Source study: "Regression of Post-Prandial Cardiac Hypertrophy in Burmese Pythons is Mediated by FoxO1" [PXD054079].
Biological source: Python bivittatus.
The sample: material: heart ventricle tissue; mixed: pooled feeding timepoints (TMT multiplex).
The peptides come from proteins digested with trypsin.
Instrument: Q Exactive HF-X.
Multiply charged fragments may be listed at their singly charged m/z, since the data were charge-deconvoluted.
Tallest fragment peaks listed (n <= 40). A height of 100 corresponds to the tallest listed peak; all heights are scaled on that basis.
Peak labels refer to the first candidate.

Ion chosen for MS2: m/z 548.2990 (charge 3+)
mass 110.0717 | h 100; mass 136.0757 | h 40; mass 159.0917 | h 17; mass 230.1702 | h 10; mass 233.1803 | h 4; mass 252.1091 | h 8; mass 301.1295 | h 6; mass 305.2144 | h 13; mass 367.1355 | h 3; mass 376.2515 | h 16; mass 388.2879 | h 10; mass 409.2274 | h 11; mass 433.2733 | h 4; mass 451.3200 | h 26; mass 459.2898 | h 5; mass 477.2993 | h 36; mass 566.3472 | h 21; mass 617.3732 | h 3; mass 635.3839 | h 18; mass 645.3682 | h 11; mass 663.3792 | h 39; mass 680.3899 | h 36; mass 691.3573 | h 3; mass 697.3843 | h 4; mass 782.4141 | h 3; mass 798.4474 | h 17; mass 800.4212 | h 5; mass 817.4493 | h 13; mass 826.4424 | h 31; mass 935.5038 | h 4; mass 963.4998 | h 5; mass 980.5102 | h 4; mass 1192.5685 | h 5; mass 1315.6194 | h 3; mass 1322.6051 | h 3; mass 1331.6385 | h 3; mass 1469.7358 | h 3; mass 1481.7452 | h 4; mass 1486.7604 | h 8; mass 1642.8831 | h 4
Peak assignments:
451.3200: y1 +K[+304.2071]
566.3472: y2 +D
680.3899: y3 +N
817.4493: y4 +H
409.2274: y4 2+
980.5102: y5 +Y
376.2515: b1 +[+304.2071]-A
477.2993: b2 +T
663.3792: b3 +W
826.4424: b4 +Y
963.4998: b5 +H
1192.5685: b7 +ND
800.4212: y4-NH3
459.2898: b2-H2O
645.3682: b3-H2O
635.3839: a3
798.4474: a4
935.5038: a5
1642.8831: precursor
252.1091: HN internal
301.1295: YH internal
367.1355: HND internal
110.0717: Imm-H
136.0757: Imm-Y
159.0917: Imm-W
305.2144: intact tag
First choice: [+304.2071]-ATWYHNDK[+304.2071], probability 0.99
Mods: a TMTpro tag on the N-terminus and a TMTpro tag on K8; Formula: C63[13C]14H113N15[15N]4O20; Bond coverage: 7 of 7; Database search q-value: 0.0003; Species: Python bivittatus; Precursor neutral mass: 1641.875 Da